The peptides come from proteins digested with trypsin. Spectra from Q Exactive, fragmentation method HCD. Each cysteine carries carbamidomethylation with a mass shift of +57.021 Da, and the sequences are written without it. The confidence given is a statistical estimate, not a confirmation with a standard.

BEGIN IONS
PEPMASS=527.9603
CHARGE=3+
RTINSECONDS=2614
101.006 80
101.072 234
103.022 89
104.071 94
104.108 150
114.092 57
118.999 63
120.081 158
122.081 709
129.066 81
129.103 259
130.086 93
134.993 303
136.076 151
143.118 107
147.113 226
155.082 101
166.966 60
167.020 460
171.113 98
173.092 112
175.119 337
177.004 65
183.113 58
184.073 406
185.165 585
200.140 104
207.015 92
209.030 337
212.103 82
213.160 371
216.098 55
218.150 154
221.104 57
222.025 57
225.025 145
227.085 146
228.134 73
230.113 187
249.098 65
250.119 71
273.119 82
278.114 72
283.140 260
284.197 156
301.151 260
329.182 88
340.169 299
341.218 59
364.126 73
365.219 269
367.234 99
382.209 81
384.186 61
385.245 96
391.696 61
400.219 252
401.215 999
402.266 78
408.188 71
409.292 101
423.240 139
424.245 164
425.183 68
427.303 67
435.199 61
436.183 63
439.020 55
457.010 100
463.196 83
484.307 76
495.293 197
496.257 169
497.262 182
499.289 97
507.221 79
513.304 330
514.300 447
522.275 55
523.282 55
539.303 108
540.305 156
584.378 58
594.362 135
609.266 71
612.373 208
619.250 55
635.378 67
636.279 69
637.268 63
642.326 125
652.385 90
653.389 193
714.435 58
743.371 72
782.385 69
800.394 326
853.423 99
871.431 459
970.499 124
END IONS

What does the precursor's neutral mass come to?
First m/z − 1.00728, then × 3: 1580.859 Da.

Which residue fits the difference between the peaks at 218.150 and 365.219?
For a gap of 147.069, the match is phenylalanine (F), with residue mass 147.068.

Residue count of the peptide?
A total of 15 residues.

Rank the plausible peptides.
LVATQVVAGTNYFAK (confident)

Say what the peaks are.
Imm-Q at 101.072, Imm-F at 120.081, y1-H2O at 129.103, y1-NH3 at 130.086, Imm-Y at 136.076, y1 at 147.113, y3^2 at 183.113, a2 at 185.165, y2-H2O at 200.140, internal AGT-H2O at 212.103, b2 at 213.160, y2 at 218.150, internal VAG at 228.134, internal AGT at 230.113, internal GTN at 273.119, internal ATQ-H2O at 283.140, b3 at 284.197, internal ATQ at 301.151, internal TQV at 329.182, y3 at 365.219, b4-H2O at 367.234, b4 at 385.245, y7-H2O^2 at 391.696, internal VATQ at 400.219, internal NYF at 425.183, internal GTNY at 436.183, b5-H2O at 495.293, b5 at 513.304, a6 at 584.378, b6-H2O at 594.362, b6 at 612.373, y5 at 642.326, y6 at 743.371, y7-H2O at 782.385, y7 at 800.394, y8-H2O at 853.423, y8 at 871.431, y9 at 970.499

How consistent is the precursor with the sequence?
theoretical_mz=527.9594; error=+1.8 ppm.

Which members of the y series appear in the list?
y1, y2, y3, y5, y6, y7, y8 and y9.

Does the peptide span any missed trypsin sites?
No site was missed.